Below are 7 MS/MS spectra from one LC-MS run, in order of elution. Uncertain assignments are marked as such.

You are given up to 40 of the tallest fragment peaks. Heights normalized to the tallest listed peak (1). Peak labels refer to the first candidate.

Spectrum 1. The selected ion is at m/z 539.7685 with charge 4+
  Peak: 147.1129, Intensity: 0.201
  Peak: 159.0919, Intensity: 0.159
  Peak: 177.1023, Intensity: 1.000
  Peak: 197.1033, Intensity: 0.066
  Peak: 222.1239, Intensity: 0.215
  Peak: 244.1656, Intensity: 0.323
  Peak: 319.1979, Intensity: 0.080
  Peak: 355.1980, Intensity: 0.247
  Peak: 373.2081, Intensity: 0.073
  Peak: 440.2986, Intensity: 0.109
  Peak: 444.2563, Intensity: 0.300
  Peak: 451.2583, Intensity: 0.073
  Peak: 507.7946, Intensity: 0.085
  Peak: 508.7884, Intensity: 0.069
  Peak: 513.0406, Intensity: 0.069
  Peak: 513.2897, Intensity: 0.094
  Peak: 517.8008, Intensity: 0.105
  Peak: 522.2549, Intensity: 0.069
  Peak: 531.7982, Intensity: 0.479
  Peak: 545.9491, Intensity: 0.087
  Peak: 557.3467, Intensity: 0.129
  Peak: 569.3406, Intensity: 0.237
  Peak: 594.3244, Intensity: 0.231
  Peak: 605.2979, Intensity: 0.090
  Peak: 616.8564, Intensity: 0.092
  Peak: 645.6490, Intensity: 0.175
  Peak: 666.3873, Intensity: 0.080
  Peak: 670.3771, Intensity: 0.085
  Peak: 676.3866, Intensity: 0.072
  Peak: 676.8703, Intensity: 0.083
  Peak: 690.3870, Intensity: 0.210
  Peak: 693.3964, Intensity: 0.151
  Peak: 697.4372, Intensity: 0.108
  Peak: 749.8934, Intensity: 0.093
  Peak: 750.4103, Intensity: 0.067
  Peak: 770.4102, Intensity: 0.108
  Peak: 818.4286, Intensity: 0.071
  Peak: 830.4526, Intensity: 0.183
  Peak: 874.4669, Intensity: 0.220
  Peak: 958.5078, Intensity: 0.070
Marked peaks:
147.1129 → y1
319.1979 → y3
594.3244 → y5
693.3964 → y6
830.4526 → y7
958.5078 → y8
749.8934 → y13(2+)
818.4286 → y14(2+)
545.9491 → y14(3+)
177.1023 → a1
ID: (+57.02)-FQGMHGQQQVQHVFQTAK
How sure: 0.30
Measured neutral mass: 2155.045 Da

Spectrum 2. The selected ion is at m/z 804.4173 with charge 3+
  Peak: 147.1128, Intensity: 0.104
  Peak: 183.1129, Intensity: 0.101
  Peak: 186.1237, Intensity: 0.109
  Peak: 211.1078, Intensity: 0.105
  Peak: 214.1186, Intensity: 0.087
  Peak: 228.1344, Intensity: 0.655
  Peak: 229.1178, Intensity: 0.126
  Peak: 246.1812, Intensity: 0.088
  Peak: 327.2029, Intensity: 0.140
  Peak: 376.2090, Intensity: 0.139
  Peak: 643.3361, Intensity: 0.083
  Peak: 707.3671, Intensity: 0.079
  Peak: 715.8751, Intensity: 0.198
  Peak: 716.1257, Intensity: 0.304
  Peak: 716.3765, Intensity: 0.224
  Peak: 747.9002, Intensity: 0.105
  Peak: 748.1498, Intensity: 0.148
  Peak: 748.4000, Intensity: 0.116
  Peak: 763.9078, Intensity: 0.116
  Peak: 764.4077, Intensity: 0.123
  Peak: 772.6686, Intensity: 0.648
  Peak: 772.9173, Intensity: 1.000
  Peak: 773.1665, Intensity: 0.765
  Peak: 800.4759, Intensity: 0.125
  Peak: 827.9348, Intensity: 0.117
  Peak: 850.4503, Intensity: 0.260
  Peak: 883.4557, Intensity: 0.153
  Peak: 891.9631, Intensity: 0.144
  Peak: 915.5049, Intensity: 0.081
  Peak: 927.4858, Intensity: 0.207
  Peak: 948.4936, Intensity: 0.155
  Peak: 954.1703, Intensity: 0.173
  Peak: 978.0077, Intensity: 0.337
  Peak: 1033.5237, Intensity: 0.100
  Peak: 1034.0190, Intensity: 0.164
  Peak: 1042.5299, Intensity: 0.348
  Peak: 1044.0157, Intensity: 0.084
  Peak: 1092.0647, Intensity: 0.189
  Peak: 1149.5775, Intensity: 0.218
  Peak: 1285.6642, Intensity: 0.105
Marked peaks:
147.1128 → y1
246.1812 → y2
800.4759 → y7
915.5049 → y8
1285.6642 → y11
643.3361 → y11(2+)
707.3671 → y12(2+)
763.9078 → y13(2+)
827.9348 → y14(2+)
891.9631 → y15(2+)
927.4858 → y16(2+)
978.0077 → y17(2+)
1042.5299 → y18(2+)
1092.0647 → y19(2+)
228.1344 → b2
327.2029 → b3
883.4557 → y15-NH3(2+)
1033.5237 → y18-H2O(2+)
1034.0190 → y18-NH3(2+)
211.1078 → b2-NH3
186.1237 → internal-NV-CO
214.1186 → internal-NV
229.1178 → internal-VE
764.4077 → y13(2+) iso1
ID: INVETAQQLQNQQDNRGNIVK picked at isotope +1
How sure: 0.85
Modified residues: none; Formula: C99H168N34O36; Protein: 12S seed storage protein CRB (CRB, P15456); Measured neutral mass: 2410.230 Da (M+1 peak); Order not fixed by the main ion series: I1-N2, N11-Q13, N15-I19

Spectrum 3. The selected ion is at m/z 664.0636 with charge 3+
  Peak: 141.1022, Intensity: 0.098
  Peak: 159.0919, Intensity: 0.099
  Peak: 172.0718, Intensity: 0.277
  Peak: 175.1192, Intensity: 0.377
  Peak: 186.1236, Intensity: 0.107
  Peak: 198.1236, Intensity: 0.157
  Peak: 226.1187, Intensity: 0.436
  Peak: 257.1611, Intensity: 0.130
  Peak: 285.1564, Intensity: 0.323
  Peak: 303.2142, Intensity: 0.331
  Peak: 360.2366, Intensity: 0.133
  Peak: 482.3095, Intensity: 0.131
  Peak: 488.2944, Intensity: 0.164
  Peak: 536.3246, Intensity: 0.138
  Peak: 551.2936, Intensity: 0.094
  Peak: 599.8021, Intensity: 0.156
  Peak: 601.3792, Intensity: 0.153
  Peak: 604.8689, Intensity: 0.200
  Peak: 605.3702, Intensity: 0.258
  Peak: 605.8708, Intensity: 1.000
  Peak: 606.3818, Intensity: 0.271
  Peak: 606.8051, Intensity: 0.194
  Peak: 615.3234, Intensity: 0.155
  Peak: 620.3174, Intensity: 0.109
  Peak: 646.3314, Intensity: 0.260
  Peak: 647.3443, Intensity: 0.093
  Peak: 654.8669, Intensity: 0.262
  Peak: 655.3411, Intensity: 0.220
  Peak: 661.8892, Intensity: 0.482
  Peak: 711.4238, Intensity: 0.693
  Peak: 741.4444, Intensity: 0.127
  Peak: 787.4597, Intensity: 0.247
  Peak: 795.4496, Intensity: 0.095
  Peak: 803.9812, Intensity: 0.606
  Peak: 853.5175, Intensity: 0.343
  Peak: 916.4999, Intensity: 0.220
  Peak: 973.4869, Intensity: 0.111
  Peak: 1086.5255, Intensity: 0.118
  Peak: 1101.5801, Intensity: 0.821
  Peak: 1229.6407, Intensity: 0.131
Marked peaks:
175.1192 → y1
482.3095 → y4
604.8689 → y11(2+)
661.8892 → y12(2+)
711.4238 → y13(2+)
803.9812 → y14(2+)
853.5175 → y15(2+)
172.0718 → b2
285.1564 → b3
257.1611 → a3
605.3702 → y11(2+) iso1
ID: GNIVK(+57.02)VNGPFGVIRPPLR
How sure: 0.40
Measured neutral mass: 1989.169 Da

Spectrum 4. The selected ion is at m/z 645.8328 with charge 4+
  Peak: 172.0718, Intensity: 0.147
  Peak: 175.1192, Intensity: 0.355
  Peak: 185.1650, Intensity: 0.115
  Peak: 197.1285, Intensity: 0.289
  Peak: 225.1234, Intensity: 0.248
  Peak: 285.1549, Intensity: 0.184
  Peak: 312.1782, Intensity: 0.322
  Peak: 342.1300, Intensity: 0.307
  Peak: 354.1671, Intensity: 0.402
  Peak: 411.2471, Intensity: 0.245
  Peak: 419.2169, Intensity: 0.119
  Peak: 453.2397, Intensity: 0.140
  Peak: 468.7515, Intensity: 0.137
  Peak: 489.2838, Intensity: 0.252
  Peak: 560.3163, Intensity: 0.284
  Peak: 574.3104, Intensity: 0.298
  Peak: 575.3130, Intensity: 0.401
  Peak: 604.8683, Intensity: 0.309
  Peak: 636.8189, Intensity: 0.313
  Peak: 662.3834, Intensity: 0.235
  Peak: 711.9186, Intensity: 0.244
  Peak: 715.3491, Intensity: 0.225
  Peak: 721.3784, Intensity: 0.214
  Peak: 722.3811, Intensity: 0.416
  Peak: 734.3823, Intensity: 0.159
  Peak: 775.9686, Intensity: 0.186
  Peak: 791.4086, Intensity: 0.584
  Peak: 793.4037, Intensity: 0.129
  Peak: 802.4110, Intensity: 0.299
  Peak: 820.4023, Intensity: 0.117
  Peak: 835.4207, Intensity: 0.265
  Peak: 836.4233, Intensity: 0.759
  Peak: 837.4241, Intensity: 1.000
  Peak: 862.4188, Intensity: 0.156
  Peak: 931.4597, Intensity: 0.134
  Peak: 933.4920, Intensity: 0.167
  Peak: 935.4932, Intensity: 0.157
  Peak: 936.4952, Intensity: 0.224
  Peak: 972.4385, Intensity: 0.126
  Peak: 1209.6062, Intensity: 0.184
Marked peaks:
734.3823 → y7
791.4086 → y8
972.4385 → b9
ID: DSVAQRGEEGKGSIMGALGNMTGAIK picked at isotope +3
How sure: 0.60
Measured neutral mass: 2579.302 Da (M+3 peak)

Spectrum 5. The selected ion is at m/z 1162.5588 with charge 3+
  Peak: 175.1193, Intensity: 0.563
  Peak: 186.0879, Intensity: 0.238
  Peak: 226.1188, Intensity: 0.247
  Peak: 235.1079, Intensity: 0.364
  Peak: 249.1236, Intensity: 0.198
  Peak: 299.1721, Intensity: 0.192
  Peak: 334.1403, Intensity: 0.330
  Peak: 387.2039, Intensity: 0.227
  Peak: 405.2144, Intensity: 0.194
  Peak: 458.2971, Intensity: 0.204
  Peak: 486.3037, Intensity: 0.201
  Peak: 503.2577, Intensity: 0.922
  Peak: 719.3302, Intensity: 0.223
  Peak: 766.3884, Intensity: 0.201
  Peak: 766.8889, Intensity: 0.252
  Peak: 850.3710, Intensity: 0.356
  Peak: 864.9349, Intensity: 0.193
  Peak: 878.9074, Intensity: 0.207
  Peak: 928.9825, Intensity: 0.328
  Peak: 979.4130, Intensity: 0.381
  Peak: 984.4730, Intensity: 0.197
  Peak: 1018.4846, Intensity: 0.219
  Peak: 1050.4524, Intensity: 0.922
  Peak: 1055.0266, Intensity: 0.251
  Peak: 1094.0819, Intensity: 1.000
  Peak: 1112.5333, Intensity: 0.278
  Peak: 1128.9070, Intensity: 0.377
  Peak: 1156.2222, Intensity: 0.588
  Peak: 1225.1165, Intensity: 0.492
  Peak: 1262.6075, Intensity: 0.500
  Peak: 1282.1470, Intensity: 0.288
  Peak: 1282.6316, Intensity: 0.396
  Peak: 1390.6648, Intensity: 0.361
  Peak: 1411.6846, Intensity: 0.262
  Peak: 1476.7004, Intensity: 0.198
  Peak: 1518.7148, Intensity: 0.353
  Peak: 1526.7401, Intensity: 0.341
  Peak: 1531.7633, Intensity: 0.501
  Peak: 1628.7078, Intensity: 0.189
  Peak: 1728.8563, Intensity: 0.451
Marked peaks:
175.1193 → y1
503.2577 → y5
719.3302 → y7
850.3710 → y8
979.4130 → y9
1050.4524 → y10
1262.6075 → y12
1390.6648 → y13
1518.7148 → y14
1728.8563 → y16
864.9349 → y16(2+)
928.9825 → y17(2+)
1055.0266 → y19(2+)
1112.5333 → y20(2+)
1225.1165 → y22(2+)
1282.1470 → y23(2+)
1411.6846 → y25(2+)
1526.7401 → y27(2+)
334.1403 → b3
1628.7078 → b14
878.9074 → b15(2+)
249.1236 → a2
1156.2222 → prec-H2O(3+)
405.2144 → internal-FGVT
ID: EFGVTEC(+57.02)VNPKDHDKPIQQVIAEMTDGGVDR picked at isotope +1
How sure: 0.98
Modified residues: carbamidomethylation on C7; Formula: C147H234N42O52S2; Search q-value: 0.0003; Measured neutral mass: 3484.655 Da (M+1 peak); Order not fixed by the main ion series: E1-G3, T5-E6, C7-V8, P10-K11, H13-D14, P16-I17, V20-I21, T25-D26, G27-D30

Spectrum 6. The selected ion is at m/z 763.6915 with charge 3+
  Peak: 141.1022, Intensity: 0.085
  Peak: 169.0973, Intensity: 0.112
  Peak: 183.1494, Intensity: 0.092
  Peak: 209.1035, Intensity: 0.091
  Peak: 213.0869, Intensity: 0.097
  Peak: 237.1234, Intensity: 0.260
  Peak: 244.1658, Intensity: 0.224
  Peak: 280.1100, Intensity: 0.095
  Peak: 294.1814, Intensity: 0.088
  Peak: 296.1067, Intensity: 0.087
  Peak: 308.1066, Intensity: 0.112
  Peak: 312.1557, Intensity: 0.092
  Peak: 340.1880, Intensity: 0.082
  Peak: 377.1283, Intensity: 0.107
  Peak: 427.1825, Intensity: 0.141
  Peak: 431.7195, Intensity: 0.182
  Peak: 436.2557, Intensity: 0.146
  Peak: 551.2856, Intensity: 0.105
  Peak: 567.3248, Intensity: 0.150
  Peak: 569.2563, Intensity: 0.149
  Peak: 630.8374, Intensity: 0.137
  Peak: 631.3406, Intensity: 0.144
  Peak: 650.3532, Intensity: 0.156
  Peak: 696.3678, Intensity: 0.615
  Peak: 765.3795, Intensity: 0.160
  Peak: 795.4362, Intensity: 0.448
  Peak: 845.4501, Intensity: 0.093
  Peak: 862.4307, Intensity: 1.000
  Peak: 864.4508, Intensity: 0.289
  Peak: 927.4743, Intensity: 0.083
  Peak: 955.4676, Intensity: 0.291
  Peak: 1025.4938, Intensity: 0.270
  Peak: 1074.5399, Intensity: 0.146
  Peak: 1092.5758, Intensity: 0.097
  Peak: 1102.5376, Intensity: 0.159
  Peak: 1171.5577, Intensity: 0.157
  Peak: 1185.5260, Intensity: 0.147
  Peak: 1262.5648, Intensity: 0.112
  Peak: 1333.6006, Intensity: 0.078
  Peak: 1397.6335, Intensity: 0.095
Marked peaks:
294.1814 → y2
436.2557 → y4
551.2856 → y5
650.3532 → y6
765.3795 → y7
862.4307 → y8
431.7195 → y8(2+)
1025.4938 → y9
1185.5260 → y10
567.3248 → b5
696.3678 → b6
795.4362 → b7
955.4676 → b8
1102.5376 → b9
1262.5648 → b10
927.4743 → a8
1074.5399 → a9
141.1022 → internal-AP-CO
169.0973 → internal-AP
213.0869 → internal-PD
280.1100 → internal-C(+57.02)F-CO
308.1066 → internal-C(+57.02)F
312.1557 → internal-PDV
340.1880 → internal-PIE
427.1825 → internal-PDVD
569.2563 → internal-PDVDAA
ID: ERAPIEVC(+57.02)FC(+57.02)YPDVDAAFK picked at isotope +2
How sure: 0.99
Modified residues: carbamidomethylation on C8 and carbamidomethylation on C10; Formula: C102H151N25O31S2; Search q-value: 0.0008; Measured neutral mass: 2288.053 Da (M+2 peak); Order not fixed by the main ion series: E1-I5, F18-K19

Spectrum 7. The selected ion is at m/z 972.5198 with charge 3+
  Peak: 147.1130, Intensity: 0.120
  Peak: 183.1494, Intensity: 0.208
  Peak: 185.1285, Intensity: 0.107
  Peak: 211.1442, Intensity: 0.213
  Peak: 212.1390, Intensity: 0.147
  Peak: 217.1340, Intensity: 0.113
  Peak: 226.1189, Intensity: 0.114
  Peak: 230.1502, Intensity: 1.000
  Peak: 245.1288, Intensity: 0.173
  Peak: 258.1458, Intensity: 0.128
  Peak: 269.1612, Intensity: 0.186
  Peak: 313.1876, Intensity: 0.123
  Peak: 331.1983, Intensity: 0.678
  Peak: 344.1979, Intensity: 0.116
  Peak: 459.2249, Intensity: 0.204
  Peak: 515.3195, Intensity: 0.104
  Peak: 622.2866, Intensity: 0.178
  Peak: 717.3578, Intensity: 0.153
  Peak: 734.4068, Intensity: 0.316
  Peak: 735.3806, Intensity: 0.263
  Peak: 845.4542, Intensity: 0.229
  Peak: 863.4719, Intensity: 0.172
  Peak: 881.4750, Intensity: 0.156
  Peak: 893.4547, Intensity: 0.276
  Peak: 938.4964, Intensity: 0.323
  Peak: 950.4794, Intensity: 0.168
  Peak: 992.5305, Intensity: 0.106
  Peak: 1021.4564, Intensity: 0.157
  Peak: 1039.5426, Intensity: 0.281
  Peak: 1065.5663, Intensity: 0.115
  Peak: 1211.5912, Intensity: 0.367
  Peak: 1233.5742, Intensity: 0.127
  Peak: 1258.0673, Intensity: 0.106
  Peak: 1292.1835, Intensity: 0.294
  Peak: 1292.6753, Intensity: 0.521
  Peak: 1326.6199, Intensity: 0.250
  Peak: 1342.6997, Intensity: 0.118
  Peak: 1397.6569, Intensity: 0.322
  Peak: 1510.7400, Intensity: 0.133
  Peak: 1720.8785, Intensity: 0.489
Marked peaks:
147.1130 → y1
734.4068 → y8
881.4750 → y9
938.4964 → y10
1039.5426 → y11
1211.5912 → y13
1326.6199 → y14
1397.6569 → y15
1510.7400 → y16
1720.8785 → y18
1292.1835 → y25(2+)
1342.6997 → y26(2+)
230.1502 → b2
331.1983 → b3
1065.5663 → b9
863.4719 → y9-H2O
212.1390 → b2-H2O
313.1876 → b3-H2O
183.1494 → internal-PI-CO
185.1285 → internal-IA
211.1442 → internal-PI
217.1340 → internal-PF-CO
245.1288 → internal-PF
344.1979 → internal-PFV
459.2249 → internal-PFVD
622.2866 → internal-PFVDY
1292.6753 → y25(2+) iso1
ID: TKTPFVDYLKPIIADGDTGFGGTTATVK picked at isotope +2
How sure: 0.90
Modified residues: none; Formula: C133H209N31O42; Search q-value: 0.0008; Measured neutral mass: 2914.538 Da (M+2 peak); Order not fixed by the main ion series: T1-K2, P4-L9, P11-I12, G16-D17, G21-V27

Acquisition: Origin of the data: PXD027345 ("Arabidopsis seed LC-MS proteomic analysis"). The origin of the sample is Arabidopsis thaliana. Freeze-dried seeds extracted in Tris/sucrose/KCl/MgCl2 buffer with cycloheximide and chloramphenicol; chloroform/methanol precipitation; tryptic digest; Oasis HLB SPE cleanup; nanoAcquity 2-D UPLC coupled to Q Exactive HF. Recorded for this sample: strain: Columbia-0; material: germinating seeds; genotype: wild type; extract: total protein, chloroform/methanol precipitation, tryptic digest. Digestion enzyme: trypsin. MS instrument: Q Exactive HF | fragmentation: HCD.